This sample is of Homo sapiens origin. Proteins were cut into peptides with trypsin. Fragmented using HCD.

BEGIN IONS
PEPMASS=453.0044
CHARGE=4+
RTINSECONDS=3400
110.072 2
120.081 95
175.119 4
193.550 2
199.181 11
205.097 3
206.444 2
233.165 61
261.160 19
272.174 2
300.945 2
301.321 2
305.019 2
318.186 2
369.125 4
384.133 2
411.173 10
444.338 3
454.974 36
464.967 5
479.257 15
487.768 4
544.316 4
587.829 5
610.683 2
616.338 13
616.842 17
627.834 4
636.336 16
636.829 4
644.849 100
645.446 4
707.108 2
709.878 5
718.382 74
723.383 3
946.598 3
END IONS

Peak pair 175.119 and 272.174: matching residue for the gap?
The gap is 97.055, which matches proline (P), residue mass 97.053.

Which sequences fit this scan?
FLIFGGSIHYFRVPR
Match confidence: firm
Alternative assignments: nothing close

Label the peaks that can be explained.
175.119 = y1, 272.174 = y2, 487.768 = y7++, 544.316 = y8++, 587.829 = y9++, 616.338 = y10++, 644.849 = y11++, 718.382 = y12++, 479.257 = y12+++, 261.160 = b2, 636.336 = y11-NH3++, 233.165 = a2, 205.097 = internal FG, 110.072 = imm. H, 120.081 = imm. F, 616.842 = y10++ isotope